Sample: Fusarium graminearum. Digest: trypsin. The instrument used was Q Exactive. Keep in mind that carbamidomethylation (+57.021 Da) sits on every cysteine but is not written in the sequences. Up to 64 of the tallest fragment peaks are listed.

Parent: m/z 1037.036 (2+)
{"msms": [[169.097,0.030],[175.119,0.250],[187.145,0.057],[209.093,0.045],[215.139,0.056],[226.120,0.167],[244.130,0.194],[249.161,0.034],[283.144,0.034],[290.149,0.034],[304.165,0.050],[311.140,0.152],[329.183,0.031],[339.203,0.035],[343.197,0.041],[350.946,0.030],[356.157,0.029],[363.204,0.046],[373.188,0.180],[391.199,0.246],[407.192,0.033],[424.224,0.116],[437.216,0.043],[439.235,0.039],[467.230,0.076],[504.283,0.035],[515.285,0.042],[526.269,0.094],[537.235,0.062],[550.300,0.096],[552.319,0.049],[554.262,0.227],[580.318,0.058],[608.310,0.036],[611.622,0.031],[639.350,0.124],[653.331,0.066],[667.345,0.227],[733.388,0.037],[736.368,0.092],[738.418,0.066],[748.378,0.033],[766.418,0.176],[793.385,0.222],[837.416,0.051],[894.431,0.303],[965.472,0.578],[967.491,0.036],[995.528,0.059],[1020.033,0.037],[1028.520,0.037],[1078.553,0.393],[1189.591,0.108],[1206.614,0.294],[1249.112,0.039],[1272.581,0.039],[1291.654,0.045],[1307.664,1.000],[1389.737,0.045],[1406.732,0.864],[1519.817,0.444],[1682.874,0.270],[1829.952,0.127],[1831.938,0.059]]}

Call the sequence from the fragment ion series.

Precursor (2+) at m/z 1037.036: neutral mass 2072.057 Da.

Here is the y series, read from the C-terminus and starting from water plus a proton (19.018):
y1 175.119: +156.101 = R
y2 290.149: +115.030 = D
y3 437.216: +147.067 = F
y4 550.300: +113.084 = L/I
y(n) 736.368: +186.068 = a gap that fits W, or A + D, or E + G (order open)
y(n) 793.385: +57.017 = G
y(n) 894.431: +101.046 = T
y(n) 965.472: +71.041 = A
y(n) 1078.553: +113.081 = L/I
y(n) 1206.614: +128.061 = Q
y(n) 1307.664: +101.050 = T
y(n) 1406.732: +99.068 = V
y(n) 1519.817: +113.085 = L/I
y(n) 1682.874: +163.057 = Y
y(n) 1829.952: +147.078 = F
Step from the last y ion to MH+: 243.11 = a gap that fits D + K, or G + W (order open)

Start at 1.007 (a proton) and follow the b series from the N-terminus:
b2 244.130: +243.123 = a gap that fits D + K, or R + S (order open)
b3 391.199: +147.069 = F
b4 554.262: +163.063 = Y
b5 667.345: +113.083 = L/I
b6 766.418: +99.073 = V
b8 995.528: +229.110 = a gap that fits Q + T (order open)

What the steps support is [243.123]FYLVTQLATG[186.068]LFDR; they leave the rest open. Any L could be I.

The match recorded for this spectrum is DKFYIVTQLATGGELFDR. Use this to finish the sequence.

Gap 243.123 -> DK (243.122)
Gap 186.068 -> GE (186.064)
Its calculated mass is 2072.058 Da, and the precursor gives 2072.057.

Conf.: firm
Assigned peaks: 175.119 y1, 290.149 y2, 437.216 y3, 550.300 y4, 736.368 y6, 793.385 y7, 894.431 y8, 965.472 y9, 1078.553 y10, 1206.614 y11, 1307.664 y12, 1406.732 y13, 1519.817 y14, 1682.874 y15, 1829.952 y16, 244.130 b2, 391.199 b3, 554.262 b4, 667.345 b5, 766.418 b6, 995.528 b8, 1189.591 y11-NH3, 226.120 b2-H2O, 373.188 b3-H2O, 537.235 b4-NH3, 363.204 a3, 526.269 a4, 639.350 a5, 738.418 a6, 1028.520 precursor-NH3++, 283.144 int. FY-CO, 311.140 int. FY, 329.183 int. VTQ, 343.197 int. TQL, 424.224 int. FYI, 439.235 int. KFY, 552.319 int. KFYI